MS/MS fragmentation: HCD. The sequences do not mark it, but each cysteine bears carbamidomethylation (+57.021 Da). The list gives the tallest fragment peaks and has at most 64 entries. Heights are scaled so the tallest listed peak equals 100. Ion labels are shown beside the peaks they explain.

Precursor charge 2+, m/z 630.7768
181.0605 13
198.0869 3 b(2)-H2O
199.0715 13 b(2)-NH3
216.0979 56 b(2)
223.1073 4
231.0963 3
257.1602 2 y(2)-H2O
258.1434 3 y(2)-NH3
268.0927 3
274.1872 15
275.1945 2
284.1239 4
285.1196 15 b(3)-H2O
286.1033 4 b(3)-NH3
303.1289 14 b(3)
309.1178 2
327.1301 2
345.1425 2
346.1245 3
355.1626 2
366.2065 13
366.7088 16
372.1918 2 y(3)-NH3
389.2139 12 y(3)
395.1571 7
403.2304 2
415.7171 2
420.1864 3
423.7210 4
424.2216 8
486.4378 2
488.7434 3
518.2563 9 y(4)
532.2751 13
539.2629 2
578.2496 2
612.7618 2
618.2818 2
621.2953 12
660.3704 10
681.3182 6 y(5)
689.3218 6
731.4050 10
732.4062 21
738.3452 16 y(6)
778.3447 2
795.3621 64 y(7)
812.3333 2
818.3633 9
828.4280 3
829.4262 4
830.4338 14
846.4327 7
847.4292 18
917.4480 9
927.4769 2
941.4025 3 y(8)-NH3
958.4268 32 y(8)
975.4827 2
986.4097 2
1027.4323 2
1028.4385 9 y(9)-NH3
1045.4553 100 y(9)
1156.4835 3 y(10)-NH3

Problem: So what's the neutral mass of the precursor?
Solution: 1259.539 Da, where the mass equals 2 times (m/z − 1.00728).

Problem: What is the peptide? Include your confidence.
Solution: SQSYGGYENQK [0.99]

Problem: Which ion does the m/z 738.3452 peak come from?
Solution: The m/z 738.3452 peak is y(6), meaning the last 6 residues (GYENQK), charge 1+.

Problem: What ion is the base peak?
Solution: You are looking at y(9) at m/z 1045.4553, which corresponds to the last 9 residues (SYGGYENQK), charge 1+.

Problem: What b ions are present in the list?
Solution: b2 and b3.

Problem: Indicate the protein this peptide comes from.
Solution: TATA-binding protein-associated factor 2N (TAF15, Q92804), residues 64 to 74.